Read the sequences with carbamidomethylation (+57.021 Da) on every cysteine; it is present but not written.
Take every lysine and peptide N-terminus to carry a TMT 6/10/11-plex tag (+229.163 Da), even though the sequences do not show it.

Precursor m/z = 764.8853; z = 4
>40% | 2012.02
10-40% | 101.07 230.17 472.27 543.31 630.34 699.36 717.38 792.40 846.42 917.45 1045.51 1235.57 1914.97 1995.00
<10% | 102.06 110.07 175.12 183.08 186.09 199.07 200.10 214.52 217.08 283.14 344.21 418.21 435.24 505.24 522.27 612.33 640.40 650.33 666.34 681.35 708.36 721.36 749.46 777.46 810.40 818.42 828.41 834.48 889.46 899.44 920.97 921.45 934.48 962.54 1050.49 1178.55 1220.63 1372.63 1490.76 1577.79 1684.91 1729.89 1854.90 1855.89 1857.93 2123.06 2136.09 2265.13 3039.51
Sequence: NQASSEAQPGQKHGQEEAAQSPYR, probability 0.99
Modifications: only the fixed ones; Calculated monoisotopic mass: 3055.5113 Da; Precursor error: +0.2 ppm; Explained intensity: 90%; Bond coverage: 22 of 23; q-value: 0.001; Species: Homo sapiens
What each peak is:
- immonium Q, 101.07
- immonium E, 102.06
- immonium H, 110.07
- y1, 175.12
- internal GQ, 186.09
- internal SE-H2O, 199.07
- internal QA, 200.10
- internal SE, 217.08
- whole tag, 230.17
- internal QPG, 283.14
- b1, 344.21
- y3-NH3, 418.21
- y3, 435.24
- b2, 472.27
- y4-NH3, 505.24
- y4, 522.27
- b3, 543.31
- b4-H2O, 612.33
- b4, 630.34
- internal PGQK, 640.40
- y5, 650.33
- b5-H2O, 699.36
- b5, 717.38
- y6, 721.36
- internal PGQKH, 777.46
- y7, 792.40
- a6, 818.42
- b6-H2O, 828.41
- internal PGQKHG, 834.48
- b6, 846.42
- a7, 889.46
- b7-H2O, 899.44
- b7, 917.45
- y14-NH3++, 920.97
- y8, 921.45
- b8, 1045.51
- y9, 1050.49
- y10, 1178.55
- y11, 1235.57
- y12, 1372.63
- b12, 1684.91
- y13, 1729.89
- y14, 1857.93
- y15, 1914.97
- y16-NH3, 1995.00
- y16, 2012.02
- y17-NH3, 2123.06
- b16, 2136.09
- b17, 2265.13

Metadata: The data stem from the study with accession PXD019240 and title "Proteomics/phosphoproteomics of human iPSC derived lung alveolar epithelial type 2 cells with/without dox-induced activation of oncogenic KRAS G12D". Sample origin: Homo sapiens. Experimental condition: strain: iPSC line with NKX2-1 GFP and SFTPC tdTomato reporters; material: iPSC-derived alveolar epithelial type 2 cells; genotype: doxycycline-inducible KRAS G12D in AAVS1; extract: whole proteome; tmt mix: doxycycline vs vehicle. Digestion of the proteins employed trypsin. Mass spectrometer: Q Exactive HF-X. Where isotope peaks gave a fragment's charge, it was converted to its singly charged m/z.